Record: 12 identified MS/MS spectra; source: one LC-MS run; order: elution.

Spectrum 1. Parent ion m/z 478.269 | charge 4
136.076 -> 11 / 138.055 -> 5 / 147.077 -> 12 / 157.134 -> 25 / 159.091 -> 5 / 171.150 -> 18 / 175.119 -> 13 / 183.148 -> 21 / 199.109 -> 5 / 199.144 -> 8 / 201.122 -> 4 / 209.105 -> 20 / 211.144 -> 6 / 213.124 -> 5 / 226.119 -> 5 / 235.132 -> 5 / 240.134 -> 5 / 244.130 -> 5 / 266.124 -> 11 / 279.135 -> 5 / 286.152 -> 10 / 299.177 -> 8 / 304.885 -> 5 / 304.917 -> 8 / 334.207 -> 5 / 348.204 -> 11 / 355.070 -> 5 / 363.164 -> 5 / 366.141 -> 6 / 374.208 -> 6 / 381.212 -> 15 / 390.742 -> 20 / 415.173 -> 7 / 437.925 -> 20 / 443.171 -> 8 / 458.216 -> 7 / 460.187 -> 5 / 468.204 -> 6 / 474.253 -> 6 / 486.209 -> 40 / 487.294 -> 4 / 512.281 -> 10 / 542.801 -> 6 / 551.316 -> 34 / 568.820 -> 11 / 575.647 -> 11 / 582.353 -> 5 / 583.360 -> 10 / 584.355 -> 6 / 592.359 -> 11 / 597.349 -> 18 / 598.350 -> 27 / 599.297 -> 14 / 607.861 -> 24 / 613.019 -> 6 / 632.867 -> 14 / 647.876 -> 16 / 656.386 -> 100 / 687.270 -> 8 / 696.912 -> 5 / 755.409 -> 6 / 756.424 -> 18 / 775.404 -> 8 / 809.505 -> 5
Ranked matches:
1. AHGYGIPIWRKKRAEQ (confidence 90%)
Calculated monoisotopic mass: 1909.0435 Da
Matched intensity: 47%
Backbone bonds with an ion: 7 of 15
From protein: Uncharacterized protein (HERILL_LOCUS4010, A0A7R8UHX2)
Order not fixed by the main ion series: A1-H2, Y4-G5, W9-E15
Assigned peaks: immonium Y at 136.076, y1 at 147.077, immonium W at 159.091, int. IP-CO at 183.148, b2 at 209.105, int. IP at 211.144, b3 at 266.124, int. HGYG at 415.173, y10³⁺ at 437.925, a5 at 458.216, b5-H2O at 468.204, b5 at 486.209, y8-NH3²⁺ at 542.801, y8²⁺ at 551.316, b6 at 599.297, y9²⁺ at 607.861, y10-NH3²⁺ at 647.876, y10²⁺ at 656.386

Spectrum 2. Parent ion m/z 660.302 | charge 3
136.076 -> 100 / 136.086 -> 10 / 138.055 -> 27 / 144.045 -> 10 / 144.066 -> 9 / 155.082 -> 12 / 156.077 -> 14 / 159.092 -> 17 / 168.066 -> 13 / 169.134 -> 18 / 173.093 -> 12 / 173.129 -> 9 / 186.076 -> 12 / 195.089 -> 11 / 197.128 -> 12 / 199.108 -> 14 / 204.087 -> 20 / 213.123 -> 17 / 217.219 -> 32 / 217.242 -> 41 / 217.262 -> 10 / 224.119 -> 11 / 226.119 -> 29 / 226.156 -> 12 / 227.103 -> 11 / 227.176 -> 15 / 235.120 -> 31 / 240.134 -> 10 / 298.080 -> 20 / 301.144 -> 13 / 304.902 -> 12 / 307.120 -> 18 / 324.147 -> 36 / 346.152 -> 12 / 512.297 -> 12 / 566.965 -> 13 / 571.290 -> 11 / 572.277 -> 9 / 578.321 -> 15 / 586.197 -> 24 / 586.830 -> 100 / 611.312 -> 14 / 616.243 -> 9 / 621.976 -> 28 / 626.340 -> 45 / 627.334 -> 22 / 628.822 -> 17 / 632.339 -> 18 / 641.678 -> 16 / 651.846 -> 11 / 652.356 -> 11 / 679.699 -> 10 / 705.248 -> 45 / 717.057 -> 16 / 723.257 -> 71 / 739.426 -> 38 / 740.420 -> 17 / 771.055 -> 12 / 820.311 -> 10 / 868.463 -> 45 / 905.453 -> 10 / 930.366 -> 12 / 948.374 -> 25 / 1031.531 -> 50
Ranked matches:
1. HPEEDDPQYEINSRHL (confidence 99%)
Calculated monoisotopic mass: 1977.8817 Da
Matched intensity: 40%
Backbone bonds with an ion: 8 of 15
From protein: Pupal cuticle protein Edg-78E (HERILL_LOCUS13163, A0A7R8YZN9)
Order not fixed by the main ion series: H1-P2, E3-D6, S13-L16
Assigned peaks: immonium Y at 136.076, b2 at 235.120, b3-H2O at 346.152, y4 at 512.297, y9-H2O²⁺ at 571.290, int. PEEDD at 586.197, y5 at 626.340, y10²⁺ at 628.822, b6-H2O at 705.248, b6 at 723.257, y6 at 739.426, b7 at 820.311, y7 at 868.463, b8-H2O at 930.366, b8 at 948.374, y8 at 1031.531

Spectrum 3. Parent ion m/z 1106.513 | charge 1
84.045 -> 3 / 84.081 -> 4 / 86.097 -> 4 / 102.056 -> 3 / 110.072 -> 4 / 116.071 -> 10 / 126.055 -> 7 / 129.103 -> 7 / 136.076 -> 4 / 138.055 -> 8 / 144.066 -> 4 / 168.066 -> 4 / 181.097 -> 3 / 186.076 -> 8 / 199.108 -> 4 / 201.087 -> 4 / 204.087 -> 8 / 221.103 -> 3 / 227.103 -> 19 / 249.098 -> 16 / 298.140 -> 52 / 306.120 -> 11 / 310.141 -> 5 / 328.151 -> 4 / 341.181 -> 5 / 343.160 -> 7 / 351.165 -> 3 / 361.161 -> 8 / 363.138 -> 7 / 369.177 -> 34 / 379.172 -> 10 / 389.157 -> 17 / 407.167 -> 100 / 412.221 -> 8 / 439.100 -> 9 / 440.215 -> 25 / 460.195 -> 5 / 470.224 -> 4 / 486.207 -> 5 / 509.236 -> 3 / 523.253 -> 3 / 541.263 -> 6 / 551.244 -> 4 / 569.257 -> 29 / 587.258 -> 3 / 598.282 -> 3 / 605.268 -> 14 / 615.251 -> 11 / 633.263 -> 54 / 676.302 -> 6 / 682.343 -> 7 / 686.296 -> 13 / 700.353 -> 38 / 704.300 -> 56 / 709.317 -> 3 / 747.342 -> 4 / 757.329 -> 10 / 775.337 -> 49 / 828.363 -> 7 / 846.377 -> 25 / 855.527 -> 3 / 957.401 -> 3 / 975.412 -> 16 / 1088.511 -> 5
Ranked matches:
1. [Gln->pyro-Glu]-QHGTPEAAAEI (confidence 99%)
Calculated monoisotopic mass: 1105.5040 Da
Matched intensity: 81%
Backbone bonds with an ion: 8 of 10
Order not fixed by the main ion series: Q1-H2, P5-E6
Assigned peaks: a1 at 84.045, immonium L/I at 86.097, immonium E at 102.056, immonium H at 110.072, int. TP-H2O at 181.097, int. TP at 199.108, int. EA at 201.087, a2 at 221.103, int. PE at 227.103, b2 at 249.098, int. PEA at 298.140, b3 at 306.120, int. TPE-H2O at 310.141, int. TPE at 328.151, int. EAAA at 343.160, int. PEAA at 369.177, a4 at 379.172, b4 at 407.167, int. PEAAA at 440.215, b5-H2O at 486.207, int. PEAAAE at 569.257, a6 at 605.268, b6-H2O at 615.251, b6 at 633.263, a7 at 676.302, y7-H2O at 682.343, b7-H2O at 686.296, y7 at 700.353, b7 at 704.300, a8 at 747.342, b8-H2O at 757.329, b8 at 775.337, b9-H2O at 828.363, b9 at 846.377, b10-H2O at 957.401, b10 at 975.412, p-H2O at 1088.511

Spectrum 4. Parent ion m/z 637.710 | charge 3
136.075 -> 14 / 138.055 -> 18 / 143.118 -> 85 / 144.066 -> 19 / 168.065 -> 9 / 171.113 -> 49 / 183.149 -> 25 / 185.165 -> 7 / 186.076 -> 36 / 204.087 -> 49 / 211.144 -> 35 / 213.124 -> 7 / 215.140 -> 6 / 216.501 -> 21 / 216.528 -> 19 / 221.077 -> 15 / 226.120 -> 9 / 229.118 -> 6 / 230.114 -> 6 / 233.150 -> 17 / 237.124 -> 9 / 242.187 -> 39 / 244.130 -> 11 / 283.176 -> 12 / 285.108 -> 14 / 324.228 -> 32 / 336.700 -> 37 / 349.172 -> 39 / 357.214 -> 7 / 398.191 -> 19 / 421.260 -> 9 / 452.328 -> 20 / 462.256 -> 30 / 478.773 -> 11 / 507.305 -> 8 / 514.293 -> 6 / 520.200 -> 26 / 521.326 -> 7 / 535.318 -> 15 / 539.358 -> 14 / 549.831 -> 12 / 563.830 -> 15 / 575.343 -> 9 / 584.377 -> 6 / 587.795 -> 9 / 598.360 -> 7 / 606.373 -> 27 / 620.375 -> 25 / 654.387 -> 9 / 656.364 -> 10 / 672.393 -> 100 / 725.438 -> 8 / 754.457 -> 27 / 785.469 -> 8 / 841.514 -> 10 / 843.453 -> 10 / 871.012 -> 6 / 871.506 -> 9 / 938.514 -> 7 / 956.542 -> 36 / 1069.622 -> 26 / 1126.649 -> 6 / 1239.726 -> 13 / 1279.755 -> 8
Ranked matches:
1. AVIDKEKKDVIPILKSD (confidence 99%)
Calculated monoisotopic mass: 1910.1088 Da
Matched intensity: 43%
Backbone bonds with an ion: 9 of 16
From protein: Uncharacterized protein (HERILL_LOCUS137, A0A7R8YL45)
Order not fixed by the main ion series: A1-V2, I3-E6, K7-D9, S16-D17
Assigned peaks: a2 at 143.118, b2 at 171.113, y2 at 221.077, int. IPI at 324.228, y6²⁺ at 336.700, y3 at 349.172, int. IDK at 357.214, y4 at 462.256, b9²⁺ at 514.293, int. PILKS at 539.358, b10²⁺ at 563.830, y5 at 575.343, b11²⁺ at 620.375, y6-H2O at 654.387, b6 at 656.364, y6 at 672.393, b13²⁺ at 725.438, y15²⁺ at 871.012, y15²⁺ isotope at 871.506, b10 at 1126.649, b11 at 1239.726

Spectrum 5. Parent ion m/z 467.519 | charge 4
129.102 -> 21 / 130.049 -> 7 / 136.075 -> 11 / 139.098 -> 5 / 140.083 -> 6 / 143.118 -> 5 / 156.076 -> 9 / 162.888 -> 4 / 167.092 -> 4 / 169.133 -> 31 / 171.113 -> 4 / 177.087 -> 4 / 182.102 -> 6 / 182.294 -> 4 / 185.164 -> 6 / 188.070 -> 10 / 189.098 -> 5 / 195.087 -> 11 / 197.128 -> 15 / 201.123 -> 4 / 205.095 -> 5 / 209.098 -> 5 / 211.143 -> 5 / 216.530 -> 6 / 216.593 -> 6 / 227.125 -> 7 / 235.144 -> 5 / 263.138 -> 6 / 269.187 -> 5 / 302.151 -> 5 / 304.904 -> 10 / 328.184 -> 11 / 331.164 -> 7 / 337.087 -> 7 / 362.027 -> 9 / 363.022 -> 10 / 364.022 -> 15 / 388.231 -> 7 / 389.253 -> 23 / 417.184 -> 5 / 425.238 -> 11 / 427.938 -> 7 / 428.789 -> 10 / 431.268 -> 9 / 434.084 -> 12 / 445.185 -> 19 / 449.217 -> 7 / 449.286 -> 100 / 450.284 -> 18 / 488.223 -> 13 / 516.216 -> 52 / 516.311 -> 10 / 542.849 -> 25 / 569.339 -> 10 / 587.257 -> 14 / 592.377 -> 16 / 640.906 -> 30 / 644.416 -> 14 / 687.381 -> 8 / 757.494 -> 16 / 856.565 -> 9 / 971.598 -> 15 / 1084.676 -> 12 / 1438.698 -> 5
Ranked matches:
1. HGSYAAPVIDVLKKRAAA (confidence 99%)
Calculated monoisotopic mass: 1866.0476 Da
Matched intensity: 40%
Backbone bonds with an ion: 11 of 17
From protein: Uncharacterized protein (HERILL_LOCUS4691, A0A7R8UJ42)
Order not fixed by the main ion series: H1-G2, S3-Y4, R15-A18
Assigned peaks: immonium Y at 136.075, a2 at 167.092, b2 at 195.087, int. VID at 328.184, y4 at 388.231, a4 at 417.184, int. PVID at 425.238, y8²⁺ at 428.789, b4 at 445.185, a5 at 488.223, b5 at 516.216, y10²⁺ at 542.849, b6 at 587.257, y11²⁺ at 592.377, y12²⁺ at 640.906, y6 at 644.416, y7 at 757.494, y8 at 856.565, y9 at 971.598, y10 at 1084.676

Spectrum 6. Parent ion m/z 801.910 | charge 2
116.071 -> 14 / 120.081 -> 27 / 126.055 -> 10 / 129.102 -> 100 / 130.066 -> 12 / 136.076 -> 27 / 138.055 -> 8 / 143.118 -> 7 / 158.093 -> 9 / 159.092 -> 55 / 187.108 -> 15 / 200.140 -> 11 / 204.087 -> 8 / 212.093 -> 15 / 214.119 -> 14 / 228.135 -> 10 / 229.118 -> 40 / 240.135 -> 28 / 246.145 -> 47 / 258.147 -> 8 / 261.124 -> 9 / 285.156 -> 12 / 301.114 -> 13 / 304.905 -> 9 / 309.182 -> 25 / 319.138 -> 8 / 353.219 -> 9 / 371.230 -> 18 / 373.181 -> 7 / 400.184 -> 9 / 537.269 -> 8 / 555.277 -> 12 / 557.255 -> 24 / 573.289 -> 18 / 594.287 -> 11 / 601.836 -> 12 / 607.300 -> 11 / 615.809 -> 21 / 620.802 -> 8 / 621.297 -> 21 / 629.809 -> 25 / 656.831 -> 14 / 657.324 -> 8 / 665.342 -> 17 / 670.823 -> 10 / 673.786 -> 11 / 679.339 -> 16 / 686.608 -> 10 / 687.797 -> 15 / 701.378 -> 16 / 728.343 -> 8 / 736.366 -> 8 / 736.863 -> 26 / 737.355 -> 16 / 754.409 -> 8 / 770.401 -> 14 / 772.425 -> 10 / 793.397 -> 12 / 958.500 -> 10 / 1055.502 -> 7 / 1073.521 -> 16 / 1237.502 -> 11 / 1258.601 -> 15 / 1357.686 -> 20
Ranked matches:
1. KELSDKAWDNAVNL (confidence 99%)
Calculated monoisotopic mass: 1601.8049 Da
Matched intensity: 50%
Backbone bonds with an ion: 11 of 13
From protein: Ferritin (HERILL_LOCUS8194, A0A7R8UQX7)
Order not fixed by the main ion series: K1-E2, S4-D5
Assigned peaks: immonium W at 159.092, int. KA at 200.140, int. VN at 214.119, y2-H2O at 228.135, y2-NH3 at 229.118, b2-H2O at 240.135, y2 at 246.145, b2 at 258.147, int. NAV at 285.156, int. DNA at 301.114, b3-H2O at 353.219, b3 at 371.230, int. DNAV at 400.184, b9²⁺ at 537.269, b5-H2O at 555.277, b5 at 573.289, b10²⁺ at 594.287, b11-H2O²⁺ at 620.802, b11-NH3²⁺ at 621.297, b11²⁺ at 629.809, b12-NH3²⁺ at 670.823, b12²⁺ at 679.339, b6 at 701.378, b13²⁺ at 736.366, b7-H2O at 754.409, b7 at 772.425, p-NH3²⁺ at 793.397, b8 at 958.500, b9-H2O at 1055.502, b9 at 1073.521, b11 at 1258.601, b12 at 1357.686

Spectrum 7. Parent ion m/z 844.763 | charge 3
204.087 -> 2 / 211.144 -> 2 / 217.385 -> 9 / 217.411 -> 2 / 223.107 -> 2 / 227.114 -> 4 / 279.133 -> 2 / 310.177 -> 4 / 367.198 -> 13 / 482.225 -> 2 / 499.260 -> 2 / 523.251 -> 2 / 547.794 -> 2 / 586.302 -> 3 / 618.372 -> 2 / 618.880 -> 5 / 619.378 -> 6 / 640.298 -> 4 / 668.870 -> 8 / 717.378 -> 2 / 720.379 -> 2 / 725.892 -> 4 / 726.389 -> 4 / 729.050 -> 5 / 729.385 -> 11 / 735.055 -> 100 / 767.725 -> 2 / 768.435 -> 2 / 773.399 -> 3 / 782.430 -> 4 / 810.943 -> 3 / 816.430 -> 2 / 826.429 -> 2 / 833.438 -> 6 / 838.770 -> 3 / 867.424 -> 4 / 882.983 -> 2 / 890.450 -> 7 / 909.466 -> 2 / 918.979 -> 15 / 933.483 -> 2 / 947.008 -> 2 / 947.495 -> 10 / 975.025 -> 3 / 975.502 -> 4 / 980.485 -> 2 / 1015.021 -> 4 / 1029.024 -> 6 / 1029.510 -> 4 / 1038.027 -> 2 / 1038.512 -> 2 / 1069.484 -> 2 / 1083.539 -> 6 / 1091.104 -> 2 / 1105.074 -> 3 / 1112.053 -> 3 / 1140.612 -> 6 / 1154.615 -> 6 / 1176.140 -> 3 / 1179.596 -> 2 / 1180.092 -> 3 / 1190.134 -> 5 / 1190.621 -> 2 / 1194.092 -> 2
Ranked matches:
1. VDDPRAAQIVRLESDNIGTDGYK (confidence 90%)
Calculated monoisotopic mass: 2531.2616 Da
Matched intensity: 47%
Backbone bonds with an ion: 10 of 22
From protein: Uncharacterized protein (HERILL_LOCUS6162, A0A7R8ULQ9)
Order not fixed by the main ion series: V1-D2, P4-E13, S14-D15, Y22-K23
Assigned peaks: y2 at 310.177, y3 at 367.198, y4 at 482.225, y6 at 640.298, y20³⁺ at 735.055, y21³⁺ at 773.399, b15²⁺ at 833.438, p-H2O³⁺ at 838.770, y8 at 867.424, b16²⁺ at 890.450, b17²⁺ at 947.008, b18²⁺ at 975.502, y10 at 1069.484, b20²⁺ at 1083.539, b21²⁺ at 1112.053

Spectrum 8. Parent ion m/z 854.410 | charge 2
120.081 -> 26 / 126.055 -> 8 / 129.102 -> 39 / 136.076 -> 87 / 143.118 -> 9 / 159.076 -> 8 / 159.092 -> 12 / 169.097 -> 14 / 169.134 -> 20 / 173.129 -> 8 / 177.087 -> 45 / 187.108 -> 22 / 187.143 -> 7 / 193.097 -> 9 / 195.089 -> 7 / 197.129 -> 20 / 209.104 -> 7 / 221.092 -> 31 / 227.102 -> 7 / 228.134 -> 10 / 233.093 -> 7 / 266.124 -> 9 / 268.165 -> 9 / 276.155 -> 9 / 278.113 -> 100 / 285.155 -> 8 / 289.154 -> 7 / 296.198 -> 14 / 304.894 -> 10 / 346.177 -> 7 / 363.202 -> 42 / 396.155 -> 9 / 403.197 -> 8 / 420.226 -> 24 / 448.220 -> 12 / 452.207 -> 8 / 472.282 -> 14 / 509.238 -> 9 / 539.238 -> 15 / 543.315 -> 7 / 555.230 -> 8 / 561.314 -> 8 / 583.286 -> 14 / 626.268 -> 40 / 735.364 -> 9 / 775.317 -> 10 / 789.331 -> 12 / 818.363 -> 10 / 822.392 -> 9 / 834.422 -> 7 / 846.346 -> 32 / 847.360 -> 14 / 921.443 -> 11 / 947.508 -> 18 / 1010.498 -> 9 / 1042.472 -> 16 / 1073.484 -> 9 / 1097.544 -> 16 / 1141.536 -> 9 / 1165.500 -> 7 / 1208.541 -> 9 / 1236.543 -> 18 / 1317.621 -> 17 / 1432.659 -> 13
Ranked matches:
1. YGGLGYSSWGHAPVVSA (confidence 99%)
Calculated monoisotopic mass: 1706.8053 Da
Matched intensity: 57%
Backbone bonds with an ion: 10 of 16
From protein: Uncharacterized protein (HERILL_LOCUS4036, A0A7R8UHC3)
Order not fixed by the main ion series: Y1-G2, S8-H11, P13-V14, S16-A17
Assigned peaks: immonium Y at 136.076, y2-H2O at 159.076, immonium W at 159.092, int. AP at 169.097, int. PV-CO at 169.134, y2 at 177.087, int. VS at 187.108, a2 at 193.097, int. GH at 195.089, int. PV at 197.129, int. HA at 209.104, b2 at 221.092, int. GGL at 228.134, int. GHA at 266.124, int. APV at 268.165, y3 at 276.155, b3 at 278.113, int. GGLG at 285.155, int. PVV at 296.198, a5 at 420.226, b5 at 448.220, int. WGHA at 452.207, y5 at 472.282, y6 at 543.315, y15-H2O²⁺ at 735.364, y10 at 1010.498, y11 at 1097.544, b11 at 1165.500, a12 at 1208.541, b12 at 1236.543, y13 at 1317.621, b14 at 1432.659

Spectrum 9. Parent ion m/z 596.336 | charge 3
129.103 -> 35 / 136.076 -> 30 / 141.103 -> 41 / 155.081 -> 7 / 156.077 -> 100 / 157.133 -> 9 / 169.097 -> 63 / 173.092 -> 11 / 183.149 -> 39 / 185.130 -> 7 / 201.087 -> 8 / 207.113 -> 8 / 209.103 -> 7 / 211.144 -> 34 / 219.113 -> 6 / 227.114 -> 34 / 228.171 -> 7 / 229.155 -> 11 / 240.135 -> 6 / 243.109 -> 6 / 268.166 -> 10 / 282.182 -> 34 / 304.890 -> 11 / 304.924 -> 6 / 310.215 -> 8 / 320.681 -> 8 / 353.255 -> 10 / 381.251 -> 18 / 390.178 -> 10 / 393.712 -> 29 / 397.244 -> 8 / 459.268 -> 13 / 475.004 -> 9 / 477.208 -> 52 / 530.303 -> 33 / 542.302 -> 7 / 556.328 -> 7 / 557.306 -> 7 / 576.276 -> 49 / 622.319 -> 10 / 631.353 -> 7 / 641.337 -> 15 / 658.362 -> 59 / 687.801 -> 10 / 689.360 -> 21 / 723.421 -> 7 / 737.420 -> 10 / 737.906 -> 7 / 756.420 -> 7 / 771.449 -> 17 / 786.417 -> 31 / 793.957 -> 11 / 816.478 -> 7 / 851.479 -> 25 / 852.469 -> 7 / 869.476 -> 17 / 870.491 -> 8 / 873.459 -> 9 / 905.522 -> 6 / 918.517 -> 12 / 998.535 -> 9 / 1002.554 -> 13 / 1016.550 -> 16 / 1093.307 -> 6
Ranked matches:
1. EAIARSLQFLQANGRL (confidence 90%)
Calculated monoisotopic mass: 1785.9850 Da
Matched intensity: 24%
Backbone bonds with an ion: 7 of 15
From protein: Uncharacterized protein (HERILL_LOCUS122, A0A7R8YLT3)
Order not fixed by the main ion series: E1-A2, A4-Q8, N13-L16
Assigned peaks: a2 at 173.092, b2 at 201.087, int. ANG at 243.109, y4 at 459.268, y5 at 530.303, y6-NH3 at 641.337, y6 at 658.362, b7-H2O at 723.421, y13²⁺ at 737.420, y7 at 771.449, y14²⁺ at 793.957, b8-H2O at 851.479, b8-NH3 at 852.469, b8 at 869.476, y8 at 918.517, b9-H2O at 998.535, b9 at 1016.550

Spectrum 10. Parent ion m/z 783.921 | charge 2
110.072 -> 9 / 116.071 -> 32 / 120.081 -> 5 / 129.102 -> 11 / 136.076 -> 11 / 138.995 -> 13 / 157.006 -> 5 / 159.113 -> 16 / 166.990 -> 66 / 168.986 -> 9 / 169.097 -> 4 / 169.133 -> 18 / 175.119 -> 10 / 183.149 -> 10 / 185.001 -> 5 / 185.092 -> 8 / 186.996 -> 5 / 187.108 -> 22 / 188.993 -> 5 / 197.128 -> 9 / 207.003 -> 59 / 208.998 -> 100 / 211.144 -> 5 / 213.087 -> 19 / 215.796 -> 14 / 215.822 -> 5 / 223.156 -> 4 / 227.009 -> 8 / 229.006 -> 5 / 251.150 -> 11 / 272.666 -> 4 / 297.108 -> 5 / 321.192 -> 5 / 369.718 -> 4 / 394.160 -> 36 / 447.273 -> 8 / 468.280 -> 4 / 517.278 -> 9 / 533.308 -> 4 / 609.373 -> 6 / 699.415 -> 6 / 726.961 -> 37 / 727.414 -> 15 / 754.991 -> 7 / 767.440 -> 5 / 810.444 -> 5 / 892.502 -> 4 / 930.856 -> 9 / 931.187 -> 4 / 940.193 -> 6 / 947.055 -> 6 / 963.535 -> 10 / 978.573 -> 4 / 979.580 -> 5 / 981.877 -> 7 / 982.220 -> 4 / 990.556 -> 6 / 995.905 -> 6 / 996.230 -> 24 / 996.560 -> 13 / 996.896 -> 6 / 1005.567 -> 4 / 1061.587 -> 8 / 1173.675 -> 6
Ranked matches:
1. HLPVPPPPQPIPDY (confidence 90%)
Calculated monoisotopic mass: 1565.8242 Da
Matched intensity: 13%
Backbone bonds with an ion: 6 of 13
Order not fixed by the main ion series: H1-L2, P3-V4, P8-Q9, P10-I11, D13-Y14
Assigned peaks: immonium H at 110.072, immonium Y at 136.076, a2 at 223.156, b2 at 251.150, y2 at 297.108, b7²⁺ at 369.718, y3 at 394.160, b4 at 447.273, b9 at 963.535, b11 at 1173.675

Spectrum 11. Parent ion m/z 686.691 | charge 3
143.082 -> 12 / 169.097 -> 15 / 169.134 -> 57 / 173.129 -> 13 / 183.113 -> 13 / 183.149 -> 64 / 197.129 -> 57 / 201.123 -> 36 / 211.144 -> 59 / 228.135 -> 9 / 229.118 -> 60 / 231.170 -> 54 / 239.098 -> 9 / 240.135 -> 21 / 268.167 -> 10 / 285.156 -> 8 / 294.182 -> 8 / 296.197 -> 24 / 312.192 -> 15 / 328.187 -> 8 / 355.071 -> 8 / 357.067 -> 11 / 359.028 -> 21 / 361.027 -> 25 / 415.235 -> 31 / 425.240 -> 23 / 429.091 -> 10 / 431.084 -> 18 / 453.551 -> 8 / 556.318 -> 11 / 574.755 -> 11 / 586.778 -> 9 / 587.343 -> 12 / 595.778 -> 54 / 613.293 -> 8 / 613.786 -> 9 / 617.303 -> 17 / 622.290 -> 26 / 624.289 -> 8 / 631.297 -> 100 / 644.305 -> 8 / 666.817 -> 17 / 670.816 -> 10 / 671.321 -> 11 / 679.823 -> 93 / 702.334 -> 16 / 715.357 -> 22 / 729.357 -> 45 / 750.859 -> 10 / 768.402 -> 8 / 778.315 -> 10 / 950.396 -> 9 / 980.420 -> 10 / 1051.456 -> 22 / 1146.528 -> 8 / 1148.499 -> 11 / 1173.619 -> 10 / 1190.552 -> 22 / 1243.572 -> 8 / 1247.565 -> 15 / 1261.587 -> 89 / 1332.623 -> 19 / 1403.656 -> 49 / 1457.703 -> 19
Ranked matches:
1. AAPITTAFHGSYDAPVVEVL (confidence 90%)
Calculated monoisotopic mass: 2057.0470 Da
Matched intensity: 13%
Backbone bonds with an ion: 6 of 19
From protein: Uncharacterized protein (HERILL_LOCUS4693, A0A7R8UJ40)
Order not fixed by the main ion series: I4-D13, V16-E18, V19-L20
Assigned peaks: b2 at 143.082, y2 at 231.170, b3 at 240.135, b13²⁺ at 666.817, b14²⁺ at 702.334, b15²⁺ at 750.859, b13 at 1332.623, b14 at 1403.656

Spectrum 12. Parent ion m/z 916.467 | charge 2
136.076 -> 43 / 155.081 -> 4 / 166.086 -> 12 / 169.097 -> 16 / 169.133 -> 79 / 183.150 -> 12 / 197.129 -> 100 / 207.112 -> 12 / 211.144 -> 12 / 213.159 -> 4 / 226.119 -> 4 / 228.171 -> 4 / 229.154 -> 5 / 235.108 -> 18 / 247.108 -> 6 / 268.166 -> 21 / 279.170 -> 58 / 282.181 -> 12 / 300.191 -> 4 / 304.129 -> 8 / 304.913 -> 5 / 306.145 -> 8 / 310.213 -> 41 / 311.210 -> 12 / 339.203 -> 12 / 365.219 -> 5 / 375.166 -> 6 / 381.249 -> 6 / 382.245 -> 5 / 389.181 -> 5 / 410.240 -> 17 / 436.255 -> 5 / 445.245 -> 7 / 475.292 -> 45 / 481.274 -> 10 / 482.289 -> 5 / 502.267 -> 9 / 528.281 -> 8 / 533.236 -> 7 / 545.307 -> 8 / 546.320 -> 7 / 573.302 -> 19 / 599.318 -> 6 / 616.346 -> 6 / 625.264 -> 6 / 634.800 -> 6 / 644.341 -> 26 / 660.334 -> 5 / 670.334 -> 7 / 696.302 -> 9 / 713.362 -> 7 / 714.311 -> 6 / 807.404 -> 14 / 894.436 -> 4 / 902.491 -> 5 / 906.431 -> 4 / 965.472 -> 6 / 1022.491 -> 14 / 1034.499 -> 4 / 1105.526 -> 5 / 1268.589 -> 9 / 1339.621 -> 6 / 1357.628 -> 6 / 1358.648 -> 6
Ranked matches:
1. YAAGPLAYSAGYTAPVLF (confidence 99%)
Calculated monoisotopic mass: 1830.9192 Da
Matched intensity: 48%
Backbone bonds with an ion: 11 of 17
From protein: Uncharacterized protein (HERILL_LOCUS13490, A0A7R8Z003)
Order not fixed by the main ion series: Y1-A2, G4-L6, Y12-A14, P15-V16
Assigned peaks: immonium Y at 136.076, y1 at 166.086, a2 at 207.112, int. AGP at 226.119, b2 at 235.108, int. GPL at 268.166, y2 at 279.170, int. PLA at 282.181, b3 at 306.145, int. PVL at 310.213, int. AGPL at 339.203, int. APVL at 381.249, int. PLAY at 445.245, y4 at 475.292, a6 at 545.307, b6 at 573.302, a7 at 616.346, b7 at 644.341, b8 at 807.404, b9 at 894.436, b10 at 965.472, b11 at 1022.491, b13-H2O at 1268.589, b14-H2O at 1339.621

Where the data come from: Organism of origin: Hermetia illucens. Sample conditions: material: whole larvae; time: fifth-instar larvae, 24 h after challenge; treatment: untreated control; extract: 8 M urea lysate, ultrafiltration filtrate (peptides). Digestion protocol: none (no protease). Fragment spectra were generated by HCD and measured on Q Exactive HF-X.